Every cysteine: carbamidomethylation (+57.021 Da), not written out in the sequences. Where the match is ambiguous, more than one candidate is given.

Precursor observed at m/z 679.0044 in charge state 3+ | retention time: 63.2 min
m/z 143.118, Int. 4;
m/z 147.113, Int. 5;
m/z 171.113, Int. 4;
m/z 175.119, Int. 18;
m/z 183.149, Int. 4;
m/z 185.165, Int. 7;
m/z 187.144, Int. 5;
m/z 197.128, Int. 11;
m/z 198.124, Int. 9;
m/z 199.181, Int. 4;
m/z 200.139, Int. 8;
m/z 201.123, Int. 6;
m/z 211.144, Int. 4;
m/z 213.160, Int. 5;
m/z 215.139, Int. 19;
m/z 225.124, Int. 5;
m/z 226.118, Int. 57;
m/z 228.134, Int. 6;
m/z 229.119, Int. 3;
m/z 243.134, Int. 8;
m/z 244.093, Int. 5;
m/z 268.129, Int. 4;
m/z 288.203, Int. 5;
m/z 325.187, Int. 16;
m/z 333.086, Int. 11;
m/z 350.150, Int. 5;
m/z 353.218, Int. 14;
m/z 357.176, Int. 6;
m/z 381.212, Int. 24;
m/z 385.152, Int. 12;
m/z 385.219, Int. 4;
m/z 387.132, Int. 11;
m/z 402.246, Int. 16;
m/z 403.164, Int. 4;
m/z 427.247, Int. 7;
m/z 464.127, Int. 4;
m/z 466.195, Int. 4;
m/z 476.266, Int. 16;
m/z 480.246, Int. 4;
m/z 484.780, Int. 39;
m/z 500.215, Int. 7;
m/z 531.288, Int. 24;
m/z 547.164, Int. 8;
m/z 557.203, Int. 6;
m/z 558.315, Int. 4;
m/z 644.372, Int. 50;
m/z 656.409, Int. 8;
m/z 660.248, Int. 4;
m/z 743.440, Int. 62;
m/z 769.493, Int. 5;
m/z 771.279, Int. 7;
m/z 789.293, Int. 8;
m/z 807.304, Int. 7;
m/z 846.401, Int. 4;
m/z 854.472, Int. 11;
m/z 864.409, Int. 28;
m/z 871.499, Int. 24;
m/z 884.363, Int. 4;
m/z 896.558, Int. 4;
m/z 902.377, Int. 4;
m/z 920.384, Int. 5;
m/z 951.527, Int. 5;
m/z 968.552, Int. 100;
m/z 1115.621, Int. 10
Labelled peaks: {"175.119": "y1 +R", "288.203": "y2 +I", "402.246": "y3 +N", "531.288": "y4 +E", "644.372": "y5 +L", "743.440": "y6 +V", "871.499": "y7 +Q", "968.552": "y8 +P", "484.780": "y8++", "1115.621": "y9 +F", "558.315": "y9++", "243.134": "b2 +EL", "403.164": "b3 +C", "807.304": "b7", "920.384": "b8 +L", "385.219": "y3-NH3", "854.472": "y7-NH3", "427.247": "y7-H2O++", "951.527": "y8-NH3", "476.266": "y8-NH3++", "225.124": "b2-H2O", "385.152": "b3-H2O", "557.203": "b5-H2O", "789.293": "b7-H2O", "902.377": "b8-H2O", "215.139": "a2", "185.165": "int. VL-CO", "198.124": "int. PQ-CO", "200.139": "int. QV-CO", "213.160": "int. VL", "226.118": "int. PQ", "228.134": "int. QV", "244.093": "int. EN", "325.187": "int. PQV", "333.086": "int. CN(+0.98)G", "357.176": "int. LEN", "464.127": "int. CN(+0.98)GM"}
Ranked matches: {"ELCN(+0.98)GMTLFPQVLENIR": 0.95}
Theoretical neutral mass: 2033.9914 Da
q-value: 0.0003
Protein: Phosphoglucosamine mutase (glmM, B6END8)
Residues: 361-377

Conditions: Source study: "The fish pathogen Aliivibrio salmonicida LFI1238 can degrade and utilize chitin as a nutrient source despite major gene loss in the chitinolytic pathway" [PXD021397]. The sample was taken from Aliivibrio salmonicida LFI1238. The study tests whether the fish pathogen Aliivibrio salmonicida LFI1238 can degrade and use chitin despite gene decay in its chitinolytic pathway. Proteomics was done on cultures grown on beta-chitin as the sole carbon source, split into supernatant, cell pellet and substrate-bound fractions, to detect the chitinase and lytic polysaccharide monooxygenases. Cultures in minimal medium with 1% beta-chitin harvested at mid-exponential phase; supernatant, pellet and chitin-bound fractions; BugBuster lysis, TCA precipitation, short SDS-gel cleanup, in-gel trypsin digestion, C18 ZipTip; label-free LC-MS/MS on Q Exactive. Experimental condition: strain: LFI1238; medium: minimal medium with 1% beta-chitin as sole carbon source; time: mid-exponential phase. For digestion, trypsin was used. Instrument: Q Exactive; fragmentation: HCD.